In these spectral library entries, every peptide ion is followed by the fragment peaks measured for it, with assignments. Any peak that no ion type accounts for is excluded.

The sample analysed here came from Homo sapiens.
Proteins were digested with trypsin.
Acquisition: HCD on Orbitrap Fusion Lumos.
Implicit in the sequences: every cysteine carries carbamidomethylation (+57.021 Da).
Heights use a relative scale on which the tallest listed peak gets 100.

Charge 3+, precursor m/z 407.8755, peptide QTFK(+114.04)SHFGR
379.209 100 [y_3], 603.300 81 [y_5], 120.080 54 [imm. F], 175.119 42 [y_1], 516.270 39 [y_4], 232.140 34 [y_2], 401.873 30 [parent-H2O+++], 258.638 22 [y_4++],
302.153 21 [y_5++], 212.103 14 [b_2-H2O], 845.445 13 [y_6], 423.222 13 [y_6++], 585.286 12 [y_5-H2O], 362.183 12 [y_3-NH3], 496.758 11 [y_7++], 158.093 9 [y_1-NH3],
215.114 9 [y_2-NH3]
How sure: 0.99

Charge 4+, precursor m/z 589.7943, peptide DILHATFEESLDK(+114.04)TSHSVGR
550.777 100 [y_9++], 650.836 96 [y_11++], 493.263 61 [y_8++], 927.465 48 [b_8], 706.351 47 [y_12-H2O++], 743.385 42 [y_7], 642.334 40 [y_6], 201.123 38 [a_2],
607.320 38 [y_10++], 418.239 37 [y_4], 715.356 30 [y_12++], 229.118 22 [b_2], 434.223 19 [y_11+++], 555.302 17 [y_5], 550.302 17 [b_5], 484.255 16 [y_8-H2O++],
633.332 16 [b_6-H2O], 251.151 16 [int. LH], 232.141 15 [y_2]
How sure: 0.99

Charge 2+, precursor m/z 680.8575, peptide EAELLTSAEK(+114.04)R
805.418 100 [y_6], 918.502 77 [y_7], 704.369 35 [y_5], 330.129 35 [b_3], 201.087 21 [b_2], 175.118 15 [y_1]
How sure: 0.99